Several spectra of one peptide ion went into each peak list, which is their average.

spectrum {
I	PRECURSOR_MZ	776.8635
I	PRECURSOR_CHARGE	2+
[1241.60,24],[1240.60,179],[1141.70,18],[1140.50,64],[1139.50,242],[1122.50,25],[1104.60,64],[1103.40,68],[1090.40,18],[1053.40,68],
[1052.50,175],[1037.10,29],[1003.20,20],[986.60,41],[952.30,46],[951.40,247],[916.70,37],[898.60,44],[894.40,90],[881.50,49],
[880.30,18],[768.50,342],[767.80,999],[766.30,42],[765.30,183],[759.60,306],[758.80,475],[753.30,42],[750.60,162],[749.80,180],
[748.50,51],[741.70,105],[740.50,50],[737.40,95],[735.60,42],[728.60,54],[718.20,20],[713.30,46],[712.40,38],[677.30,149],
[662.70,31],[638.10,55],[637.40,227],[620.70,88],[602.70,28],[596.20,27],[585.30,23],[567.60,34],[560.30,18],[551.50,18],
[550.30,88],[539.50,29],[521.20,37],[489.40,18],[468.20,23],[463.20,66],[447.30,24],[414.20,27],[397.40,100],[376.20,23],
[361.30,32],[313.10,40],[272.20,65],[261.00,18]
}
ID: QALTSTGEQSSSNSR
Assignment confidence: firm, 99%
Mods: none
Elemental formula: C59H101N21O28
Theoretical neutral mass: 1551.7125 Da
Backbone bonds with an ion: 11 of 14
From protein: Poly(A) RNA polymerase cid14 (cid14, Q9UTN3)
Location: 630-644
Fragment annotation:
- parent-18^2+, 767.80
- y9, 951.40
- y11, 1139.50
- y6, 637.40
- y7, 765.30
- y12, 1240.60
- y10, 1052.50
- y13^2+, 677.30
- y8, 894.40
- y5, 550.30
- y12^2+, 620.70
- y10 13C, 1053.40
- y4, 463.20
- y11 13C, 1140.50
- y9 13C, 952.30
- y7 13C, 766.30
- b10-17, 986.60
- b3, 313.10
- b4, 414.20
- y11-17, 1122.50
- y12 13C, 1241.60
- y3, 376.20
- b6-17, 585.30

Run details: Species of origin: Schizosaccharomyces pombe. The fragments were produced by CID. Fragment masses are of low resolution, good to about 0.5 m/z.